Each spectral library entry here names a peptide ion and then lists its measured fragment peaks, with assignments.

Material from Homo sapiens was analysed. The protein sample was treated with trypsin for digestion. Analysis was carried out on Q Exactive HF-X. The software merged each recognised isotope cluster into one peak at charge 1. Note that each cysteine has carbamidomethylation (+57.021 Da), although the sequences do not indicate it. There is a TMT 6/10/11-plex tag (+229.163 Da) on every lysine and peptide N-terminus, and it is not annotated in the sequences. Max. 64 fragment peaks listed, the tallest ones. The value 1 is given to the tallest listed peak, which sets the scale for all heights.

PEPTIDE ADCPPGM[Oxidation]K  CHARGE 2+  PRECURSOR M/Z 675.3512
101.071 <0.012>; 110.071 <0.052>; 112.051 <0.055>; 112.087 <0.013>; 152.057 <0.045>;
158.092 <0.015>; 167.093 <0.015>; 173.149 <0.018>; 175.119 <0.112>; 175.156 <0.012>;
176.160 <0.014>; 213.744 <0.011>; 213.750 <0.018>; 213.756 <0.020>; 213.762 <0.016>;
213.768 <0.010>; 229.167 <0.013>; 230.170 <0.280> "intact tag"; 248.181 <0.040>; 273.212 <0.049> "a1";
292.194 <0.012>; 301.207 <0.056> "b1"; 301.244 <0.018>; 313.244 <0.015>; 331.218 <0.017>;
344.249 <0.017>; 355.724 <0.017>; 359.213 <0.016>; 376.275 <0.085> "y1"; 388.241 <0.010> "a2";
402.254 <0.013>; 416.234 <0.241> "b2"; 430.250 <0.025>; 459.312 <0.016> "y2-CH4SO"; 485.256 <0.012>;
489.360 <0.011>; 501.286 <0.024>; 516.334 <0.020> "y3-CH4SO"; 548.270 <0.081> "a3"; 555.322 <0.019>;
572.325 <0.012>; 574.375 <0.010>; 576.265 <0.132> "b3"; 607.344 <0.017>; 613.389 <0.062> "y4-CH4SO";
613.850 <0.010>; 667.838 <0.031>; 673.316 <0.030> "b4"; 677.384 <0.014> "y4"; 710.440 <0.142> "y5-CH4SO";
714.345 <0.011>; 714.433 <0.017>; 774.436 <0.021> "y5"; 785.469 <0.016>; 870.470 <0.067> "y6-CH4SO";
941.445 <0.012>; 971.442 <0.017>; 985.496 <0.024> "y7-CH4SO"; 1056.530 <0.014>; 1111.547 <0.022>;
1129.566 <0.241>; 1267.672 <0.107>; 1285.691 <1.000>; 1349.685 <0.148>
Confidence: fairly confident

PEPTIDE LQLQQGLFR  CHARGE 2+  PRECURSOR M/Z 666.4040
101.071 <0.036> "Imm-Q"; 110.071 <1.000>; 120.081 <0.218> "Imm-F"; 136.076 <0.129>; 158.092 <0.079> "y1-NH3";
159.092 <0.152>; 173.150 <0.037>; 175.119 <0.307> "y1"; 188.160 <0.031>; 190.098 <0.035>;
209.103 <0.053>; 225.098 <0.057>; 230.170 <0.511> "intact tag"; 236.067 <0.030>; 242.150 <0.031>;
253.093 <0.051>; 305.161 <0.064> "y2-NH3"; 315.259 <0.135> "a1"; 321.156 <0.081>; 343.254 <0.387> "b1";
360.155 <0.073>; 376.276 <0.101>; 414.328 <0.057>; 433.297 <0.035>; 442.323 <0.498>;
471.314 <0.134> "b2"; 508.288 <0.037>; 520.329 <0.053>; 560.288 <0.053>; 584.398 <0.073> "b3";
602.385 <0.030>; 607.361 <0.058>; 631.363 <0.033>; 659.357 <0.076>; 671.351 <0.043>;
686.444 <0.053>; 704.414 <0.139>; 712.457 <0.071> "b4"; 742.394 <0.035>; 748.410 <0.029> "y6";
760.404 <0.063>; 772.399 <0.046>; 801.472 <0.469>; 859.432 <0.171>; 861.494 <0.052> "y7";
892.525 <0.067>; 897.537 <0.141> "b6"; 910.534 <0.057>; 920.521 <0.043>; 938.530 <0.184>;
970.463 <0.037>; 972.526 <0.028> "y8-NH3"; 988.474 <0.188>; 989.552 <0.071> "y8"; 1009.568 <0.043>;
1010.617 <0.031> "b7"; 1059.510 <0.223>; 1102.634 <0.048>; 1138.611 <0.065>; 1156.649 <0.031>;
1173.671 <0.268>; 1176.680 <0.245>; 1196.569 <0.047>; 1331.800 <0.726> "precursor"
Confidence: confident